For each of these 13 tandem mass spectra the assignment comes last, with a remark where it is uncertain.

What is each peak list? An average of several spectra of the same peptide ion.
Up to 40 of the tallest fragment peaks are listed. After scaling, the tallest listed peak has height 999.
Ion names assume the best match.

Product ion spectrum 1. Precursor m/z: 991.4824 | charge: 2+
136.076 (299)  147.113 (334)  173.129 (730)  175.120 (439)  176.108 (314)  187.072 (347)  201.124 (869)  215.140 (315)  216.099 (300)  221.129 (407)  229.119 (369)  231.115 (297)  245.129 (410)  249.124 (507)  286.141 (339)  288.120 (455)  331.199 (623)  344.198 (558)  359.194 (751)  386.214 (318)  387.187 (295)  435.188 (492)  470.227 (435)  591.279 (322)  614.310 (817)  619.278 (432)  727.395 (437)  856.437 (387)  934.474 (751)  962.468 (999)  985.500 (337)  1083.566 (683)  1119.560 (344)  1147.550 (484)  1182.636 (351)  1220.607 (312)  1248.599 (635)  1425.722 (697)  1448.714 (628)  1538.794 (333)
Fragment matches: 147.113: y1; 359.194: y3; 619.278: y5; 962.468: y8; 1147.550: y10; 1248.599: y11; 1448.714: y13; 249.124: b2; 435.188: b4; 470.227: y4-H2O; 231.115: b2-H2O; 221.129: a2; 286.141: int GEV; 288.120: int TGE; 344.198: int PFV; 387.187: int TGEV
Matches:
- FTGEVSLTGQPFVMEPS[Formyl]K, 0.95
Modifications: formylation on S17 | Chemical formula: C89H136N20O29S | Monoisotopic mass: 1980.9503 Da | Matched intensity: 42% | Cleavages seen: 9 of 17 | Protein's organism: Escherichia coli

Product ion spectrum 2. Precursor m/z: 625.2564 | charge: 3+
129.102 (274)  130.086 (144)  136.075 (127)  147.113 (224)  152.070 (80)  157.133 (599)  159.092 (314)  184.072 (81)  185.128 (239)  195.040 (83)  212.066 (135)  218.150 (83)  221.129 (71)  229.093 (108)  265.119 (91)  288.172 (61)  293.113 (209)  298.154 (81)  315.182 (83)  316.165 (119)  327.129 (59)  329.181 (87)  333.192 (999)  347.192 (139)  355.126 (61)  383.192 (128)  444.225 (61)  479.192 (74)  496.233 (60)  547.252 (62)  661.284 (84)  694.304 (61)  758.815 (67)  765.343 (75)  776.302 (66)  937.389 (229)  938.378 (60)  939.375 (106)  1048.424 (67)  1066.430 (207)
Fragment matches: 147.113: y1; 383.192: y3; 661.284: y5; 776.302: y6; 939.375: y7; 758.815: y12(2+); 229.093: b2; 129.102: y1-H2O; 130.086: y1-NH3; 212.066: b2-NH3; 937.389: precursor(2+); 136.075: Imm-Y
Matches:
- NNETTSC[Carbamidomethyl]KYDYDGY[Oxidation]K, 0.99
Modifications: carbamidomethylation on C7 and oxidation on Y14 | Chemical formula: C78H112N20O32S | Monoisotopic mass: 1872.7472 Da | Matched intensity: 28% | Cleavages seen: 7 of 14 | Protein's organism: Escherichia coli

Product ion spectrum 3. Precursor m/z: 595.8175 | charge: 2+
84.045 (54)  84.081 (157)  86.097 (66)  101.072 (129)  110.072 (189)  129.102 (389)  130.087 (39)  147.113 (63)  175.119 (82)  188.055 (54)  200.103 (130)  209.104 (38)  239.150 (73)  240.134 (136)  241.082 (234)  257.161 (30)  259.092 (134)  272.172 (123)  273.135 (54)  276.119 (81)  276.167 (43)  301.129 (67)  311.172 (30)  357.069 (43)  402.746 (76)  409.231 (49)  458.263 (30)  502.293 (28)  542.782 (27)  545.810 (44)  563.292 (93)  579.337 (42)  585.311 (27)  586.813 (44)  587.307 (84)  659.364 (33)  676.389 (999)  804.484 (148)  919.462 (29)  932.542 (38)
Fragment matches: 175.119: y1; 272.172: y2; 409.231: y3; 579.337: y5; 676.389: y6; 804.484: y7; 402.746: y7(2+); 932.542: y8; 502.293: y9(2+); 188.055: b1; 259.092: b2; 919.462: b8; 659.364: y6-NH3; 458.263: y8-NH3(2+); 241.082: b2-H2O; 586.813: precursor-H2O(2+); 587.307: precursor-NH3(2+); 200.103: int AQ; 257.161: int QK; 84.045: Imm-Q-NH3; 84.081: Imm-K-NH3; 86.097: Imm-L/I; 101.072: Imm-Q; 110.072: Imm-H
Matches:
- [Succinyl]-SAQKPGLHPR, 0.99
Modifications: succinylation on the N-terminus | Chemical formula: C51H83N17O16 | Monoisotopic mass: 1189.6204 Da | Matched intensity: 71% | Cleavages seen: 8 of 9 | Protein's organism: Escherichia coli

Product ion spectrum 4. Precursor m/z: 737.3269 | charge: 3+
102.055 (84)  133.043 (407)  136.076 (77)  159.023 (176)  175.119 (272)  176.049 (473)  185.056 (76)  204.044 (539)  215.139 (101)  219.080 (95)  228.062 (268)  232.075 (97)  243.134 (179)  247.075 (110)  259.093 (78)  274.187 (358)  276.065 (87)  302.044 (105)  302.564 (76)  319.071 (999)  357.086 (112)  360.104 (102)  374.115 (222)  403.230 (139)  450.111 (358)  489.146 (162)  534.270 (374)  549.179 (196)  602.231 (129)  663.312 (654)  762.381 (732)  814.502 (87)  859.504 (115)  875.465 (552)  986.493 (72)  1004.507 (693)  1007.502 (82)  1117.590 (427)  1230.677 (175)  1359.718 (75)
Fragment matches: 175.119: y1; 274.187: y2; 403.230: y3; 534.270: y4; 663.312: y5; 762.381: y6; 875.465: y7; 1004.507: y8; 1117.590: y9; 1230.677: y10; 1359.718: y11; 986.493: y8-H2O; 215.139: int EL-CO; 219.080: int DM-CO; 243.134: int EL; 247.075: int DM; 259.093: int EE; 360.104: int DDE; 374.115: int DEE; 489.146: int DDEE; 102.055: Imm-E
Matches:
- [Carbamyl]-CDMVDDEELLELVEMEVR, 0.99
Modifications: carbamylation on the N-terminus | Chemical formula: C90H148N22O36S3 | Monoisotopic mass: 2208.9589 Da | Matched intensity: 56% | Cleavages seen: 11 of 17

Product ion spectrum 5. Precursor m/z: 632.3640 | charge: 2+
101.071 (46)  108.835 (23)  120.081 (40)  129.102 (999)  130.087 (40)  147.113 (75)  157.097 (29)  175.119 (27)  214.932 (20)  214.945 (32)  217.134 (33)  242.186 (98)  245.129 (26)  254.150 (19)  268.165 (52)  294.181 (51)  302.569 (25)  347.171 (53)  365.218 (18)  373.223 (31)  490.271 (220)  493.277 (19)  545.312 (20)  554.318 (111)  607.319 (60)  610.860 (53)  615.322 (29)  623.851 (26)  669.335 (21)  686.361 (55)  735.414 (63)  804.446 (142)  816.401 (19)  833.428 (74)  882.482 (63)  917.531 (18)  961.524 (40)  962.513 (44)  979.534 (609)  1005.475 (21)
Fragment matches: 147.113: y1; 294.181: y2; 365.218: y3; 493.277: y4; 607.319: y5; 735.414: y6; 882.482: y7; 979.534: y8; 490.271: y8(2+); 554.318: y9(2+); 157.097: b1; 130.087: y1-NH3; 962.513: y8-NH3; 268.165: b2-NH3; 129.102: a1; 623.851: precursor-NH3(2+); 217.134: int PF-CO; 245.129: int PF; 347.171: int QAF; 373.223: int KPF; 615.322: int PFKNQ; 686.361: int PFKNQA; 101.071: Imm-Q; 120.081: Imm-F
Matches:
- [Carbamyl]-IKPFKNQAFK, 0.99
Modifications: carbamylation on the N-terminus | Chemical formula: C60H94N16O14 | Monoisotopic mass: 1262.7135 Da | Matched intensity: 81% | Cleavages seen: 9 of 9 | Protein's organism: Escherichia coli

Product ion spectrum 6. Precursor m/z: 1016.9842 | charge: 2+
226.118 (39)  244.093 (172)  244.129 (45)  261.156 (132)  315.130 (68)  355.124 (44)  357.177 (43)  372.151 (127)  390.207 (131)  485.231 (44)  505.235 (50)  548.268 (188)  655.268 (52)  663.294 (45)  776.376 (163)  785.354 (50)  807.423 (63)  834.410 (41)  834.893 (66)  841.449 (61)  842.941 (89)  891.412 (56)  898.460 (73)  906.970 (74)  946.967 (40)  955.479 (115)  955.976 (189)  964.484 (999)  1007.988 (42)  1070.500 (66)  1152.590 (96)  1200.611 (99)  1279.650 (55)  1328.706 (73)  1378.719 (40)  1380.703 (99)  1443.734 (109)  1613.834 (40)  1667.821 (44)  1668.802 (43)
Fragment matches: 1279.650: y11; 1378.719: y12; 655.268: b6; 785.354: b14(2+); 834.893: b15(2+); 1007.988: precursor-H2O(2+)
Matches:
- TTGEHEVSFQ[Deamidated]VHSEVFAK, 0.60
- none of these, 0.40

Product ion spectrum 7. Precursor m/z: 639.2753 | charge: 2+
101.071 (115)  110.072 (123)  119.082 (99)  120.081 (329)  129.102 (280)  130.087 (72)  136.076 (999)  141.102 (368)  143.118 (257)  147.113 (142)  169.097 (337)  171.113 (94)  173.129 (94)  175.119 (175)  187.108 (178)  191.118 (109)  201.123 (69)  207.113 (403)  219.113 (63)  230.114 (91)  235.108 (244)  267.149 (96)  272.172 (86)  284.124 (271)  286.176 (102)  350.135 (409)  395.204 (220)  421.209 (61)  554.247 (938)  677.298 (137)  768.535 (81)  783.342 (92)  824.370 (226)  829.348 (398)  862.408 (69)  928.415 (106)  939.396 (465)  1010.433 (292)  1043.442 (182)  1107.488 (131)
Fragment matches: 175.119: y1; 395.204: y3; 829.348: y7; 928.415: y8; 1043.442: y9; 235.108: b2; 350.135: b3; 207.113: a2; 120.081: Imm-F; 136.076: Imm-Y
Matches:
- YADVGS[Formyl]FDYGR, 0.99
Modifications: formylation on S6 | Chemical formula: C57H76N14O20 | Monoisotopic mass: 1276.5360 Da | Matched intensity: 38% | Cleavages seen: 5 of 10 | Protein's organism: Escherichia coli

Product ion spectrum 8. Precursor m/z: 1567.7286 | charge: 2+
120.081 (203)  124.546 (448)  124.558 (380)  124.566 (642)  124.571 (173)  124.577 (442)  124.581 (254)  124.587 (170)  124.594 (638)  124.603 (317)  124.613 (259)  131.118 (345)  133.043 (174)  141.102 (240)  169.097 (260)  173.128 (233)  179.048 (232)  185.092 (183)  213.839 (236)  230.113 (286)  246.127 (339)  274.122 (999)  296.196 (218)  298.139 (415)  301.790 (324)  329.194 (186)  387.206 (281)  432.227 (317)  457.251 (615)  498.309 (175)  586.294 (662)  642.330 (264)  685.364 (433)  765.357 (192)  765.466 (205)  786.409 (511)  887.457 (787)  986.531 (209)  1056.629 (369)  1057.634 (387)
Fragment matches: 329.194: y3; 457.251: y5; 586.294: y6; 685.364: y7; 786.409: y8; 887.457: y9; 986.531: y10; 274.122: b2; 387.206: b3; 246.127: a2; 298.139: int PAE; 120.081: Imm-F; 133.043: Imm-C(cam)
Matches:
- IC[Carbamidomethyl]LFT[Phospho]VSDDGHLVAQDPAEVTTVEGAGPR, 0.55
- IC[Carbamidomethyl]LFTVS[Phospho]DDGHLVAQDPAEVTTVEGAGPR, 0.35
These differ only in where the modification sits.
Protein's organism: Escherichia coli

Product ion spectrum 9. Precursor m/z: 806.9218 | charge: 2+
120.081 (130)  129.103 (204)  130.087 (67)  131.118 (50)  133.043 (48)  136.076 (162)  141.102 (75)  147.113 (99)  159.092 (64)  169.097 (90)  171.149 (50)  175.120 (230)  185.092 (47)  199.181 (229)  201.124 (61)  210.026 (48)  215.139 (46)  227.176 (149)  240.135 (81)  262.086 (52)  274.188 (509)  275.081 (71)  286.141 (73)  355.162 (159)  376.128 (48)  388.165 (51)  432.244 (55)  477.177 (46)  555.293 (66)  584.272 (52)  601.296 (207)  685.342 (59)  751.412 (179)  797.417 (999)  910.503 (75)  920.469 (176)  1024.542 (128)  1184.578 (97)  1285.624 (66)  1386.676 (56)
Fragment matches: 175.120: y1; 274.188: y2; 601.296: y5; 797.417: y7; 910.503: y8; 1024.542: y9; 1184.578: y10; 1285.624: y11; 1386.676: y12; 227.176: b2; 584.272: y5-NH3; 685.342: b6-H2O; 199.181: a2; 215.139: int LT; 262.086: int TC[Carbamidomethyl]; 275.081: int C[Carbamidomethyl]N; 376.128: int TC[Carbamidomethyl]N; 388.165: int C[Carbamidomethyl]NI; 477.177: int TTC[Carbamidomethyl]N; 133.043: Imm-C(cam)
Matches:
- LLTTC[Carbamidomethyl]NIPVPS[Formyl]DVR, 0.99
Modifications: carbamidomethylation on C5 and formylation on S11 | Chemical formula: C69H117N19O23S | Monoisotopic mass: 1611.8290 Da | Matched intensity: 62% | Cleavages seen: 9 of 13 | Protein's organism: Escherichia coli

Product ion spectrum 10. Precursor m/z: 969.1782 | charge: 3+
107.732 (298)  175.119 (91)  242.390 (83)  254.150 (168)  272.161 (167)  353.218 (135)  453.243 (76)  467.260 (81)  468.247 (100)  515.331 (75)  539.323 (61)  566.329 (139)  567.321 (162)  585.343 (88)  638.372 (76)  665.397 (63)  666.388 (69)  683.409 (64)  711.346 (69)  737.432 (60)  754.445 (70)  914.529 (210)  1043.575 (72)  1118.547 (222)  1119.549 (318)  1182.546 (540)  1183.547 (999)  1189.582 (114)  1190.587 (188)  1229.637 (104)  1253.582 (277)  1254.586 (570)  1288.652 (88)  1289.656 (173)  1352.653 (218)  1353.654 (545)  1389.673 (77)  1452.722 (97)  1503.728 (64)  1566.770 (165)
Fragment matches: 175.119: y1; 1182.546: y10; 1253.582: y11; 1352.653: y12; 272.161: b3; 1118.547: y10-CH4SO; 1189.582: y11-CH4SO; 1288.652: y12-CH4SO; 254.150: b3-H2O
Matches:
- SLAREVASRGITVNVVAPGFIETDM[Oxidation]TR, 0.60
- none of these, 0.40

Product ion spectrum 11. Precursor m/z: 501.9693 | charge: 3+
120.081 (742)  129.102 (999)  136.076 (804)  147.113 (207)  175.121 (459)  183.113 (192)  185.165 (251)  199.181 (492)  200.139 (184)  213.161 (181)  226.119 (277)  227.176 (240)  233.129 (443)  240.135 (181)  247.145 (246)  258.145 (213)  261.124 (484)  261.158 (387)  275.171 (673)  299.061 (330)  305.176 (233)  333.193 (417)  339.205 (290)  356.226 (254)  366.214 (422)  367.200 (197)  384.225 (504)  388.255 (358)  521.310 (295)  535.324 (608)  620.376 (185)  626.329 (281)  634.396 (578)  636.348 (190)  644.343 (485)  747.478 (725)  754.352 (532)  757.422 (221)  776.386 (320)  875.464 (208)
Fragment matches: 147.113: y1; 275.171: y2; 388.255: y3; 535.324: y4; 634.396: y5; 747.478: y6; 384.225: b4; 644.343: b6; 757.422: b7; 129.102: y1-H2O; 258.145: y2-NH3; 366.214: b4-H2O; 367.200: b4-NH3; 626.329: b6-H2O; 200.139: a2; 356.226: a4; 185.165: int IV-CO; 199.181: int II-CO; 213.161: int IV; 227.176: int II; 233.129: int PY-CO; 247.145: int VF; 261.124: int PY; 261.158: int FL; 120.081: Imm-F; 136.076: Imm-Y
Matches:
- QVGVPYIIVFLN[Methyl]K, 0.99
Modifications: methylation on N12 | Chemical formula: C74H118N16O17 | Monoisotopic mass: 1502.8861 Da | Matched intensity: 73% | Cleavages seen: 8 of 12

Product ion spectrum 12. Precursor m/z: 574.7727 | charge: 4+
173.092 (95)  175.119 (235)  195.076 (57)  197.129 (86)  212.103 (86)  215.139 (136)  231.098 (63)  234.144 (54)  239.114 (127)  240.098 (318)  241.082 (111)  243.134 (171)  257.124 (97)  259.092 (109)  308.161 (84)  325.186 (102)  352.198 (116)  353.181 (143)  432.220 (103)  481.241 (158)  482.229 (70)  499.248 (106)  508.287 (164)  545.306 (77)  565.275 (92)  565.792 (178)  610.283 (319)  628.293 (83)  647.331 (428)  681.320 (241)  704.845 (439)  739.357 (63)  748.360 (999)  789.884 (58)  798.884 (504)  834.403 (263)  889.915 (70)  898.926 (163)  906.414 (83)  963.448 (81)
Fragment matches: 175.119: y1; 432.220: y3; 545.306: y4; 257.124: b2; 499.248: b4; 628.293: b5; 239.114: b2-H2O; 240.098: b2-NH3; 352.198: b3-H2O; 353.181: b3-NH3; 481.241: b4-H2O; 482.229: b4-NH3; 610.283: b5-H2O; 681.320: b6-H2O
Matches:
- QQIEEATSDYDREK[Carboxymethyl]LQER, 0.90
Modifications: carboxymethylation on K14 | Chemical formula: C94H150N28O39 | Monoisotopic mass: 2295.0615 Da | Matched intensity: 32% | Cleavages seen: 6 of 17 | Protein's organism: Escherichia coli

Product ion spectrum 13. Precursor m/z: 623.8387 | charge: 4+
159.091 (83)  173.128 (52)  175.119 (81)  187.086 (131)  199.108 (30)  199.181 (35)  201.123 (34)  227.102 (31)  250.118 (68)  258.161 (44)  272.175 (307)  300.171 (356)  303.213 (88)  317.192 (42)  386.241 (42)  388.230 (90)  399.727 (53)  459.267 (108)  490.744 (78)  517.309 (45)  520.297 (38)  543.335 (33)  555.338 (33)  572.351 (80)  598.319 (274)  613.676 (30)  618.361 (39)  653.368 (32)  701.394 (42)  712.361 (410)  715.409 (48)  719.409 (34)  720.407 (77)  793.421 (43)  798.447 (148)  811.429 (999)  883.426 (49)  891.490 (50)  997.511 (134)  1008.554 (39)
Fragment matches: 175.119: y1; 317.192: y3; 388.230: y4; 459.267: y5; 572.351: y6; 701.394: y7; 798.447: y8; 399.727: y8(2+)
Matches:
- LAKNYAVGM[Oxidation]LFLNKDPELAAAAR, 0.90
Modifications: oxidation on M9 | Chemical formula: C112H182N30O32S | Monoisotopic mass: 2491.3257 Da | Matched intensity: 15% | Cleavages seen: 7 of 22 | Protein's organism: Escherichia coli

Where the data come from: Sample species: Escherichia coli. Fragmentation | HCD.